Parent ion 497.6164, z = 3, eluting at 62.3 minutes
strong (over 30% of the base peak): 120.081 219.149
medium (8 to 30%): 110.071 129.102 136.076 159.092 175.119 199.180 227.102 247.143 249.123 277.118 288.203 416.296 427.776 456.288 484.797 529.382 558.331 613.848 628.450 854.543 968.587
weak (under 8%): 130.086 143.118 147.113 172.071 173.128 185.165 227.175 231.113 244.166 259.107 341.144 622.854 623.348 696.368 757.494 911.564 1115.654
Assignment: VFEFGGPEVLKLR
Confidence in the match: confident
Elemental formula: C71H111N17O18 | Theoretical neutral mass: 1489.8293 Da | Mass error: -1.3 ppm | Intensity explained: 79% | Cleavages seen: 11 of 12 | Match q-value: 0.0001 | Organism: Homo sapiens
Ions assigned: 120.081 = F immonium | 175.119 = y1 | 219.149 = a2 | 227.102 = int PE | 247.143 = b2 | 249.123 = int FE-CO | 259.107 = int FE-H2O | 277.118 = int FE | 288.203 = y2 | 341.144 = int GGPE | 416.296 = y3 | 427.776 = y7 2+ | 456.288 = y8 2+ | 484.797 = y9 2+ | 529.382 = y4 | 558.331 = y10 2+ | 613.848 = y11-H2O 2+ | 622.854 = y11 2+ | 628.450 = y5 | 757.494 = y6 | 854.543 = y7 | 911.564 = y8 | 968.587 = y9 | 1115.654 = y10

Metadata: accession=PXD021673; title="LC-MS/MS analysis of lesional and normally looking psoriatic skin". Source species: Homo sapiens. Recorded for this sample: material: healthy skin; clinical group: healthy volunteer. Proteins were subjected to digestion with trypsin. The instrument was Q Exactive, and the fragmentation method was HCD.